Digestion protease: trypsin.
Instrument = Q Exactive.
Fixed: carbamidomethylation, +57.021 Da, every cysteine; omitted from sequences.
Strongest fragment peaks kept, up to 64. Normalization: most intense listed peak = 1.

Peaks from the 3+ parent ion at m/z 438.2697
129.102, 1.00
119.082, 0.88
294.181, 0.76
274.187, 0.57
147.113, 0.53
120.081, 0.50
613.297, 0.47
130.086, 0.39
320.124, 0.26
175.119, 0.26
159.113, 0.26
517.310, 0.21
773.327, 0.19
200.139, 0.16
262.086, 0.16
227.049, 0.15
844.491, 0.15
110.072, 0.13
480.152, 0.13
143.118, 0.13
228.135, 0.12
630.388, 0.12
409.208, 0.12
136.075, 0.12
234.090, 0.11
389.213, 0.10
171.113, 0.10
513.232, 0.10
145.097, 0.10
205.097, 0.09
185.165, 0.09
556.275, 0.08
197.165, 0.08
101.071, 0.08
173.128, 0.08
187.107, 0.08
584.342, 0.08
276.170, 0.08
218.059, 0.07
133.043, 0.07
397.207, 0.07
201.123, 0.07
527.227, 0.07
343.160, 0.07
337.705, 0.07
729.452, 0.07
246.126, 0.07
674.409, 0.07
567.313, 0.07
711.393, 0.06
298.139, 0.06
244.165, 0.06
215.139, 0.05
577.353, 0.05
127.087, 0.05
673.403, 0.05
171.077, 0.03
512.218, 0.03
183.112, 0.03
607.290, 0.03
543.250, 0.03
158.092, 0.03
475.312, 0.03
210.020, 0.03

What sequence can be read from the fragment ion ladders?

Precursor m/z 438.2697, charge 3+, neutral mass 1311.787 Da.

y ions, from the C-terminus, starting at water plus a proton (19.018):
y1 175.119: +156.101 = R
y2 274.187: +99.068 = V
y3 389.213: +115.026 = D
y4 517.310: +128.097 = K
y5 630.388: +113.078 = L/I
y6 729.452: +99.064 = V
y7 844.491: +115.039 = D
Beyond the last y ion, up to the whole peptide (MH+): 468.30 = a gap that this step does not resolve

That gives <gap 468.30>DVLKDVR; these steps do not settle the rest. I and L are not distinguished.

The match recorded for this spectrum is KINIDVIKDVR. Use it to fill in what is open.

The gap of 468.30 is KINI, calculated 468.306.
The whole peptide comes to 1311.787 Da, against 1311.787 measured.

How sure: 99%
Peak labels:
ion	m/z
y1-17	158.092
y1	175.119
y2	274.187
y3	389.213
y4	517.310
b5-17	567.313
b5	584.342
y5	630.388
y6	729.452
y7	844.491